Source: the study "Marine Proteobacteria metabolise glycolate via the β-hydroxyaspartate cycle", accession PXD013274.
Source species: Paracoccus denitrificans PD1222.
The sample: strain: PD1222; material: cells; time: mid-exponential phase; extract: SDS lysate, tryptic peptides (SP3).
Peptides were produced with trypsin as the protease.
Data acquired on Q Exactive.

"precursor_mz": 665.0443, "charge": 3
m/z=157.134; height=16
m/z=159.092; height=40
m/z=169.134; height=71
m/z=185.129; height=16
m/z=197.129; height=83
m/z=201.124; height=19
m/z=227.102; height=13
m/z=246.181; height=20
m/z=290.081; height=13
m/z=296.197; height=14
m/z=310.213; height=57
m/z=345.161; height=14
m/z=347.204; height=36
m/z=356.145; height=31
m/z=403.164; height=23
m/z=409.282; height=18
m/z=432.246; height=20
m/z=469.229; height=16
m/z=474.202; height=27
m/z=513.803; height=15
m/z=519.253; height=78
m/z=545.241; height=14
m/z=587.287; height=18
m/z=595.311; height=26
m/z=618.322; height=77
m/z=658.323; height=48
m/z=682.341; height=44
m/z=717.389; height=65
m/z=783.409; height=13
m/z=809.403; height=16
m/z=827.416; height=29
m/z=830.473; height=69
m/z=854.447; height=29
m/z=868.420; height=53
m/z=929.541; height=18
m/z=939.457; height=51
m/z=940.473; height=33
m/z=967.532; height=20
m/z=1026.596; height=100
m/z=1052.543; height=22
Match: ALC(cam)ELAPVIPVLVVGDATR
Confidence in the match: confident, 99%
Calculated monoisotopic mass: 1992.1078 Da; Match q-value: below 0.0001; From protein: 2-dehydro-3-deoxy-phosphogluconate aldolase (Pden_1245, A1B1F6); Protein's organism: Paracoccus denitrificans
Peak assignments: y3 (347.204), y5 (519.253), y6 (618.322), y7 (717.389), y8 (830.473), y9 (929.541), y10 (1026.596), y10++ (513.803), b2 (185.129), b3 (345.161), b4 (474.202), b5 (587.287), b6 (658.323), b8 (854.447), b9 (967.532), a2 (157.134), int(PV-CO) (169.134), int(PV) (197.129), int(C(cam)E) (290.081), int(PVI) (310.213), int(LC(cam)E) (403.164), int(VIPV) (409.282)
Probably mixed in: ISLASPEEILAWSYGEVK/3 at m/z 664.68, with b2 (201.124), y2 (246.181), y4 (432.246), y5 (595.311), y6 (682.341), b8 (827.416), y7 (868.420), y8 (939.457), y9 (1052.543)